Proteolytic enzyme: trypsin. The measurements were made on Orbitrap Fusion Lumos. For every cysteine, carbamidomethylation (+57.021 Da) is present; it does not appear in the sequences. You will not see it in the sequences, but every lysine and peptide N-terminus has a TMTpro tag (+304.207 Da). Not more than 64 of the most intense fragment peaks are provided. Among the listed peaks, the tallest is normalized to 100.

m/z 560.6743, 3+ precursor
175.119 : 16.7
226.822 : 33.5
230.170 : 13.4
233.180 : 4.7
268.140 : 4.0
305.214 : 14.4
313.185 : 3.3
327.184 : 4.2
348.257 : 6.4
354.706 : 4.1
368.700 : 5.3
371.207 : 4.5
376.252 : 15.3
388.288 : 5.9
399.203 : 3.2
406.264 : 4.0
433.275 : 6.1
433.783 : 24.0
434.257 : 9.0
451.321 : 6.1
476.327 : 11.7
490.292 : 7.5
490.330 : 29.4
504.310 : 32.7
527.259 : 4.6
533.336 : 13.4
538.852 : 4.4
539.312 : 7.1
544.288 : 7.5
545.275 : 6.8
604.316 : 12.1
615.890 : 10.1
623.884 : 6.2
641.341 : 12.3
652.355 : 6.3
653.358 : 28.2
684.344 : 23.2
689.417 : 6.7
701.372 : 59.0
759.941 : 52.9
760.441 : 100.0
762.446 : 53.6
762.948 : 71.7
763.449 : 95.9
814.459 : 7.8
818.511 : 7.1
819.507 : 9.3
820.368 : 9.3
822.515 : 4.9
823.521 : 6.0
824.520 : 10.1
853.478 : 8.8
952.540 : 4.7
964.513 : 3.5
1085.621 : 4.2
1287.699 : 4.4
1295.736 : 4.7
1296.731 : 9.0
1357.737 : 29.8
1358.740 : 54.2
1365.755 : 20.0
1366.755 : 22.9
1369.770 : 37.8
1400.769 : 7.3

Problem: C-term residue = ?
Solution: R = arginine.

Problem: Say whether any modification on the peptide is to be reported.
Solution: No modifications to list.

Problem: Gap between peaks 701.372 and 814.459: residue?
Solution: The two peaks differ by 113.087; this matches leucine or isoleucine (L/I), residue mass 113.084.

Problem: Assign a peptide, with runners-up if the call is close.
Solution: EKLPPGFQR
How sure: 0.99

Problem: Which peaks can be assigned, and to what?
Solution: y1 = 175.119, tag ion = 305.214, a1 = 406.264, b2^2 = 433.783, b1 = 434.257, b3^2 = 490.330, b4^2 = 538.852, y5 = 604.316, b6^2 = 615.890, y8^2 = 623.884, y6-17 = 684.344, b7^2 = 689.417, y6 = 701.372, y7 = 814.459

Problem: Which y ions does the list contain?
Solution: y1, y5, y6, y7 and y8.

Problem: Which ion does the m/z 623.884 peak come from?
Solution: m/z 623.884 corresponds to y8^2, i.e. the last 8 residues (KLPPGFQR), charge 2+.

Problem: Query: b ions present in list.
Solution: b1, b2, b3, b4, b6 and b7.

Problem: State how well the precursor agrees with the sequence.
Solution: Expected m/z 560.6745; deviation -0.3 ppm.